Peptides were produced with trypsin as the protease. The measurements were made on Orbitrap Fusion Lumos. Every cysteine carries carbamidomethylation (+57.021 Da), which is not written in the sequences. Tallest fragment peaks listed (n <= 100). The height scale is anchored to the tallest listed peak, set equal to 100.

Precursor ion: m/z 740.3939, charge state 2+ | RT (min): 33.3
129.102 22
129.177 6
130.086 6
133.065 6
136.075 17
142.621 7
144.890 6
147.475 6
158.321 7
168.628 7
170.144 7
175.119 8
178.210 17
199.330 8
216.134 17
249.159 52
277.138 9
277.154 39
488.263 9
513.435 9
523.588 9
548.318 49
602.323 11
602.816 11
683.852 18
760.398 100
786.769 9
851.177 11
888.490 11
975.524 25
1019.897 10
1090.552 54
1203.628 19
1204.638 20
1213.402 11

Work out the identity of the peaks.
ion	m/z
y1 +R	175.119
y4 +YPL	548.318
y6 +PD	760.398
y7 +K	888.490
y8 +S	975.524
y8²⁺	488.263
y9 +D	1090.552
y10 +I	1203.628
y10²⁺	602.323
y11²⁺ +Y	683.852
b2 +LY	277.154
a2	249.159
int. SK	216.134
Y immonium	136.075
y10+i	1204.638

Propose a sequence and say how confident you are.
LYIDSKPDYPLR
Probability: 99%